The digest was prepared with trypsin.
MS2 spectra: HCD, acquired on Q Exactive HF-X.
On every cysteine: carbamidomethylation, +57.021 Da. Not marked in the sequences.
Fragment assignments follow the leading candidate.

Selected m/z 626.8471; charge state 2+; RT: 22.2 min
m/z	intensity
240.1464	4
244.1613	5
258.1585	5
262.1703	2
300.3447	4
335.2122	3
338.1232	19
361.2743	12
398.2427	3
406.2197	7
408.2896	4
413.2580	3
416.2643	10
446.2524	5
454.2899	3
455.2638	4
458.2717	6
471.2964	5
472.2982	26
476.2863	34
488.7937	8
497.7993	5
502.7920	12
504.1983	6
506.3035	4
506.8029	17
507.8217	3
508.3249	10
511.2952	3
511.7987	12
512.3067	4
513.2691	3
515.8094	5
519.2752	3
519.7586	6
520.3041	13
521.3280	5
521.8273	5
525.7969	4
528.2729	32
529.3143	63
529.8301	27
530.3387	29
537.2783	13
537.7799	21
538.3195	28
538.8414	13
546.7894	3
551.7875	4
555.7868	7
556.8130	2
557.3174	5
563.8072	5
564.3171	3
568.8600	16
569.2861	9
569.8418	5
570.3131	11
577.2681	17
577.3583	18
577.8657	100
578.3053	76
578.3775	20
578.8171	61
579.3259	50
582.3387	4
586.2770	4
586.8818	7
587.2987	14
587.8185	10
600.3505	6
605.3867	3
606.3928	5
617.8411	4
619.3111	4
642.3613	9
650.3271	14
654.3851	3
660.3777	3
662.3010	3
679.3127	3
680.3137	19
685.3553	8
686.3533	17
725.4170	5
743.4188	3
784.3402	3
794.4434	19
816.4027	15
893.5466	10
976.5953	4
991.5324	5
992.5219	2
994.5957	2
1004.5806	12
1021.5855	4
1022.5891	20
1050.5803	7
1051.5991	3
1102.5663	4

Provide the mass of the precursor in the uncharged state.
Mass (neutral) 1251.680 Da, computed as (m/z − 1.00728) × 2.

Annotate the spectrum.
361.2743: y3 +PIK(+4.03) | 528.2729: y4 +S(+79.97) | 991.5324: y8 | 262.1703: b2 +K(+4.03)E | 654.3851: b5 +TER(+6.02) | 725.4170: b6 +A | 1102.5663: b9 +S(+79.97)PI | 551.7875: b9²⁺ | 743.4188: y6-H2O | 893.5466: y8-H3PO4 | 1022.5891: y9-H3PO4 | 511.7987: y9-H3PO4²⁺ | 244.1613: b2-H2O | 794.4434: b7-H3PO4 | 446.2524: b8-H3PO4²⁺ | 1004.5806: b9-H3PO4 | 502.7920: b9-H3PO4²⁺ | 577.8657: precursor-H3PO4²⁺ | 617.8411: precursor-H2O²⁺

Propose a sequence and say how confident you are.
K(+4.03)ETER(+6.02)AS(+79.97)PIK(+4.03)
Posterior probability: 98%
Competing matches: none close

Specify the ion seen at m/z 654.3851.
The annotation at m/z 654.3851 is b5, which stands for the first 5 residues (KETER), charge 1+.

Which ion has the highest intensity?
m/z 577.8657, ion precursor-H3PO4²⁺, the whole peptide after loss of phosphoric acid.

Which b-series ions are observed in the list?
b2, b5, b6 and b9.